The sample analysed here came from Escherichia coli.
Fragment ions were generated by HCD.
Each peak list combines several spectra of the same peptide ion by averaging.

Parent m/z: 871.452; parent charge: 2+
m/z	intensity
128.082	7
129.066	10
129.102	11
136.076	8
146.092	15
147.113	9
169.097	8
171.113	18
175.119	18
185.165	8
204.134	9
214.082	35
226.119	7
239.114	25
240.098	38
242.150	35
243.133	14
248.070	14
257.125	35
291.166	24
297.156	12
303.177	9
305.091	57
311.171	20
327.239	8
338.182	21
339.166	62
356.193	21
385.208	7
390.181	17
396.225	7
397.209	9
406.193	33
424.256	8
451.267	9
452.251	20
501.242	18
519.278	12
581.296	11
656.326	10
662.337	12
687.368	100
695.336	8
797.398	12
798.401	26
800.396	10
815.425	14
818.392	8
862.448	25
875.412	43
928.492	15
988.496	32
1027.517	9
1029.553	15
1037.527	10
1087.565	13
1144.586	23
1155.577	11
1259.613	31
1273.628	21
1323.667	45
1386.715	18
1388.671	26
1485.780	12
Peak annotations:
| m/z | ion |
|---|---|
| 129.102 | y1-H2O |
| 147.113 | y1 |
| 169.097 | int. PA |
| 204.134 | y2 |
| 226.119 | int. QP |
| 239.114 | b2-H2O |
| 240.098 | b2-NH3 |
| 242.150 | int. IQ |
| 243.133 | int. LE |
| 257.125 | b2 |
| 291.166 | y3 |
| 297.156 | int. QPA |
| 338.182 | b3-H2O |
| 339.166 | b3-NH3 |
| 356.193 | b3 |
| 397.209 | int. PAID |
| 406.193 | y4 |
| 451.267 | b4-H2O |
| 452.251 | b4-NH3 |
| 519.278 | y5 |
| 581.296 | b5-NH3 |
| 687.368 | y7 |
| 695.336 | b6-H2O |
| 798.401 | y8-NH3 |
| 815.425 | y8 |
| 862.448 | prec-H2O^2 |
| 1029.553 | y10 |
| 1037.527 | b9-H2O |
| 1144.586 | y11 |
| 1273.628 | y12 |
| 1386.715 | y13 |
| 1485.780 | y14 |
Peptide call: QQVLEDTIQPAIDSGK
Confidence in the match: 99%
PTMs: none
Calculated mass: 1740.8894 Da